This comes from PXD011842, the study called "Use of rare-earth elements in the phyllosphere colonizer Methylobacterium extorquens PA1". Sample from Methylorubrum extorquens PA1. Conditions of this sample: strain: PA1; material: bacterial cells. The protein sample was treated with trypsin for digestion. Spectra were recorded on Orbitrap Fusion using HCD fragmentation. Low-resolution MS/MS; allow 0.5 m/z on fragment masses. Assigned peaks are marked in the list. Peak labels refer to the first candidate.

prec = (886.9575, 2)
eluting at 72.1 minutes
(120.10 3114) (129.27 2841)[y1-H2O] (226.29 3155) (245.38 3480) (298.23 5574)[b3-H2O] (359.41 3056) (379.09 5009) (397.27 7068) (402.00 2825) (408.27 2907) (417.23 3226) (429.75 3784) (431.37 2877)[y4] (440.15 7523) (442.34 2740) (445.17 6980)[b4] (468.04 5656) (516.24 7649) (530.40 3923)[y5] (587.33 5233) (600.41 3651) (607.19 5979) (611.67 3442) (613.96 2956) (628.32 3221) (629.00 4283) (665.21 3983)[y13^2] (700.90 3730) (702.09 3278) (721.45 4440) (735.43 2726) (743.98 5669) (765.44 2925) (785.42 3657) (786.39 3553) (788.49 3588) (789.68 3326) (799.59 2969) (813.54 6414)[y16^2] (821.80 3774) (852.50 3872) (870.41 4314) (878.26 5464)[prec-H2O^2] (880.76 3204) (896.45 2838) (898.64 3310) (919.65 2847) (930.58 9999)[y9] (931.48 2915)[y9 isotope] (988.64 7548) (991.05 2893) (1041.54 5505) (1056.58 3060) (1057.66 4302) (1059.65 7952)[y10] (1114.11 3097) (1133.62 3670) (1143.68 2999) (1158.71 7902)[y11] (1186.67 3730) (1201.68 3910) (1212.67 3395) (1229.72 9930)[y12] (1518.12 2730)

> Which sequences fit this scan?
FPAEVAVEGDDIVINGK [99%]